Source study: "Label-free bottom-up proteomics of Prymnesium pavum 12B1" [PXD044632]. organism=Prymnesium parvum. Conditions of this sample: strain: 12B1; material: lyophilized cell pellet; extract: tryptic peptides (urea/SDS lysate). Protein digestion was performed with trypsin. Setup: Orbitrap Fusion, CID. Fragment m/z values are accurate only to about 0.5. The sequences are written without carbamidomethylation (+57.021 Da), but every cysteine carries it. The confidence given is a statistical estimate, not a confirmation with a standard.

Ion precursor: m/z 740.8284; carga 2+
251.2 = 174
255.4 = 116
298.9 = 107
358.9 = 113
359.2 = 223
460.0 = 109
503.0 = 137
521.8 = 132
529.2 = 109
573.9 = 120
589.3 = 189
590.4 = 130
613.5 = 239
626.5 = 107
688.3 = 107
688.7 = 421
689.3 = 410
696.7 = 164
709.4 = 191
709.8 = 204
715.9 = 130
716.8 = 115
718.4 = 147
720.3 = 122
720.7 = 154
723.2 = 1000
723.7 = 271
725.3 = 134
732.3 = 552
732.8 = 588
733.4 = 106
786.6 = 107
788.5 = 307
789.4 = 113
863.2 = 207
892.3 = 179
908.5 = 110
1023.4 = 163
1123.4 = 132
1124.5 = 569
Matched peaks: y3 359.2 | y5 589.3 | precursor-NH3²⁺ 732.8 | y7 788.5 | y7 13C 789.4 | b8 892.3 | y10 1123.4
Potential peptides:
1. VEETSM[+15.9949]AQDDALR, strong
Modified residues: oxidation on M6; Calculated monoisotopic mass: 1479.6511 Da; Error: -6.0 ppm; Bonds covered: 4 of 12; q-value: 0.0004; Protein: Methenyltetrahydrofolate cyclohydrolase (AB1Y20_004693, A0AB34IZI8); Protein positions: 224-236; Organism: Prymnesium parvum